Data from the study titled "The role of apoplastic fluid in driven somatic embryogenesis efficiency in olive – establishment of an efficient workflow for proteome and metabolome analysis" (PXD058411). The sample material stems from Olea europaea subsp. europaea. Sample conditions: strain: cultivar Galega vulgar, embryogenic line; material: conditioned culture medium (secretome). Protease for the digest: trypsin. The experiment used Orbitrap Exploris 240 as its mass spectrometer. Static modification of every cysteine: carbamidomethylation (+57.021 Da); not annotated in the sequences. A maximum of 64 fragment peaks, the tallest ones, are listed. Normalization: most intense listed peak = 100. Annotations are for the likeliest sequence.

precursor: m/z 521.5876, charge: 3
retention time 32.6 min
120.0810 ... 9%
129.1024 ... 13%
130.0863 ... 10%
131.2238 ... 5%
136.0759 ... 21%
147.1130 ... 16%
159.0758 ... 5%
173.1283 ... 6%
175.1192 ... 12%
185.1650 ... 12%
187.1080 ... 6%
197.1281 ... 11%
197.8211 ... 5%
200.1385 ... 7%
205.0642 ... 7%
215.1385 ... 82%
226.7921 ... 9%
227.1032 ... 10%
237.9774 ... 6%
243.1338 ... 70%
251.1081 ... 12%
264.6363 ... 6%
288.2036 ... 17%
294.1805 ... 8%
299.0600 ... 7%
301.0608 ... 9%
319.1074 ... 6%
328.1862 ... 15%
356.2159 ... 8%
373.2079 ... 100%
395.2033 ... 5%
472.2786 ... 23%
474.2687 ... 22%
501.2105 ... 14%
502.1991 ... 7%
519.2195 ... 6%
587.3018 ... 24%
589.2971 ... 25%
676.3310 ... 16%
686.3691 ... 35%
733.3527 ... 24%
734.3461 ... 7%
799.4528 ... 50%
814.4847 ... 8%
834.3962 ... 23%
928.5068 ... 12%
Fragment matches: 175.1192 y1, 288.2036 y2, 474.2687 y4, 589.2971 y5, 676.3310 y6, 733.3527 y7, 834.3962 y8, 205.0642 b2, 319.1074 b3, 519.2195 b5, 501.2105 b5-H2O, 502.1991 b5-NH3
Proposed sequence: M[+15.9949]GNISPLTGSN[+0.9840]GEIR [0.99]
Mods: oxidation on M1 and deamidation on N11
Calculated mass: 1561.7406 Da
Precursor mass error: +0.2 ppm
Explained intensity: 22%
Backbone bonds with an ion: 10 of 14
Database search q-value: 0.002
Measured neutral mass: 1561.741 Da